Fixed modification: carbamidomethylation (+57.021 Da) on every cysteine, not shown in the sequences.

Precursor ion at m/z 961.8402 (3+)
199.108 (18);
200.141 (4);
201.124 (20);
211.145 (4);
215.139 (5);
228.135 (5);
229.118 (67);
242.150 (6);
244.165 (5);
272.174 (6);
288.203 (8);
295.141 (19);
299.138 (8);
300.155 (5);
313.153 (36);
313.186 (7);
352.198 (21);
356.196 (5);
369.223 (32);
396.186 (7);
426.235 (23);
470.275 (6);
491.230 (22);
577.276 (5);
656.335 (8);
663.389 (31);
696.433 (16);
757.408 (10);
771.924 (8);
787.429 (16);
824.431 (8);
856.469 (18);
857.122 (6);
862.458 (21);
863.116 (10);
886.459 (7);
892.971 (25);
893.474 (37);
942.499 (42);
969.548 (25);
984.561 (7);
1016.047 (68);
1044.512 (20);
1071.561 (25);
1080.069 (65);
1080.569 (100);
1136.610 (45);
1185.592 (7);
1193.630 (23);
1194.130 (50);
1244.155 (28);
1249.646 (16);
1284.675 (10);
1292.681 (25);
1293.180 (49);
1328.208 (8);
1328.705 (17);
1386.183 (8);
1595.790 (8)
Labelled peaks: 272.174 y2; 369.223 y3; 470.275 y4; 757.408 y6; 856.469 y7; 969.548 y8; 663.389 y11^2+; 892.971 y15^2+; 942.499 y16^2+; 1016.047 y17^2+; 1080.069 y18^2+; 1136.610 y19^2+; 1193.630 y20^2+; 1244.155 y21^2+; 1292.681 y22^2+; 1328.208 y23^2+; 229.118 b2; 300.155 b3; 352.198 y3-NH3; 1071.561 y18-NH3^2+; 1249.646 b22-NH3^2+; 201.124 a2; 199.108 int(PT); 200.141 int(NL-CO); 228.135 int(NL); 242.150 int(LQ); 295.141 int(PTN-H2O); 313.153 int(PTN); 356.196 int(NLQ); 426.235 int(PTNL); 893.474 y15^2+ M+1; 1080.569 y18^2+ M+1; 1194.130 y20^2+ M+1; 1293.180 y22^2+ M+1; 1328.705 y23^2+ M+1
Assignment: LDAPTNLQFVNETDRTVLVTWTPPR
ID confidence: confident
PTMs: none
Chemical formula: C129H203N35O40
Calculated monoisotopic mass: 2882.4927 Da
Intensity explained: 81%
Bond coverage: 16 of 24
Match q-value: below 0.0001
Stretches of unproven order: L1-D2, N11-D14, R15-V17, T20-W21, P24-R25

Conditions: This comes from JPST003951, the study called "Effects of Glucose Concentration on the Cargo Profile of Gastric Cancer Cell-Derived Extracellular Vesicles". Material from Mus musculus was analysed. The sample: strain: GAN-KP gastric cancer cells; material: extracellular vesicles from conditioned medium. Enzyme used for proteolysis: trypsin. The peptides were measured on Q Exactive.